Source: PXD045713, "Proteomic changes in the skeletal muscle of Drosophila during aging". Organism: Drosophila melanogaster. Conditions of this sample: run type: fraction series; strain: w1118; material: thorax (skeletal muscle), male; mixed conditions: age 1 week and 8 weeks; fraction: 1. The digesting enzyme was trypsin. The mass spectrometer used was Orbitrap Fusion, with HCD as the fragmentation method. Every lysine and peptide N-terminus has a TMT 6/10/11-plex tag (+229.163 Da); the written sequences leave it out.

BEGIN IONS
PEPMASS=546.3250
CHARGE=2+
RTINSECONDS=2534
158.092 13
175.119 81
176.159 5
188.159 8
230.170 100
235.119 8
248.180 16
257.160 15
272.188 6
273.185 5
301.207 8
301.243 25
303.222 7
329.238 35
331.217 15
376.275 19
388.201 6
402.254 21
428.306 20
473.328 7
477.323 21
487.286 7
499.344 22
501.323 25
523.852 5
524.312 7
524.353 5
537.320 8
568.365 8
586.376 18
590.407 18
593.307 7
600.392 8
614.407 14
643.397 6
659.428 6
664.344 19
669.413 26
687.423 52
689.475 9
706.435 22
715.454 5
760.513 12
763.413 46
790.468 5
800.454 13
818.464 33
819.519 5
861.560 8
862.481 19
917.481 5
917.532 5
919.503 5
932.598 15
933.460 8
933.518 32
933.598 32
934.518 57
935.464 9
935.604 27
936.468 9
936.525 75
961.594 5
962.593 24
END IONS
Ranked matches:
1. VVASTMVR (99%)
Monoisotopic mass: 1090.6372 Da | Matched intensity: 47% | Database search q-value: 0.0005 | Taxon: Drosophila melanogaster | Measured neutral mass: 1090.635 Da | Residues the ladder does not order: none
Identified fragments:
158.092 y1-NH3
175.119 y1
230.170 cleaved tag
257.160 y2-NH3
301.243 a1
329.238 b1
388.201 y3-NH3
428.306 b2
499.344 b3
537.320 precursor-H2O²⁺
568.365 b4-H2O
586.376 b4
593.307 y5
659.428 a5
664.344 y6
669.413 b5-H2O
687.423 b5
763.413 y7
790.468 a6
800.454 b6-H2O
818.464 b6
917.532 b7